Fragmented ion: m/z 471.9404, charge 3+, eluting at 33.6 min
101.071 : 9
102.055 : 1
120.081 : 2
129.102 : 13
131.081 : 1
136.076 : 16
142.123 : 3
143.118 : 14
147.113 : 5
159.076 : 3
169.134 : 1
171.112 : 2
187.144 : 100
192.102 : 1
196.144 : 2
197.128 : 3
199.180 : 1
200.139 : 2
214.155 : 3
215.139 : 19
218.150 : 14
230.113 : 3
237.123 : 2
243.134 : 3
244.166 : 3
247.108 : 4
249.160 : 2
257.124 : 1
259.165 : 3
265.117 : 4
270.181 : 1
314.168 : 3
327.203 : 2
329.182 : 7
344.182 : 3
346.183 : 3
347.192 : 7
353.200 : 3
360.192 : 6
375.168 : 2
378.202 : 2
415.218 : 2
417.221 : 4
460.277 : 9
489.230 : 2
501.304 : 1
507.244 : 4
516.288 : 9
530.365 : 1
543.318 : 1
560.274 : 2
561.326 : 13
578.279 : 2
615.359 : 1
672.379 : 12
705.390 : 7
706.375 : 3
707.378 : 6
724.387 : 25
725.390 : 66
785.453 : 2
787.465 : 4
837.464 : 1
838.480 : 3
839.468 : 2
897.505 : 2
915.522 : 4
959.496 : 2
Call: GLSAAVQAE[Carbamidomethyl]ALKAK
Reliability: doubtful
Close rivals: none
Annotation: 101.071 Q immonium; 129.102 y1-H2O; 143.118 a2; 147.113 y1; 171.112 b2; 200.139 y2-H2O; 218.150 y2; 329.182 b4; 530.365 y5; 543.318 y10²⁺; 787.465 y7; 897.505 y8-H2O; 915.522 y8

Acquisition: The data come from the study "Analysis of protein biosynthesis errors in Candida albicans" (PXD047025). Source organism: Candida albicans. Sample conditions: strain: T0; genotype: wild type; material: cells; medium: YPD; time: exponential phase (OD 1.0-1.5). Protease used: trypsin. The mass spectrometer used for acquisition was Q Exactive.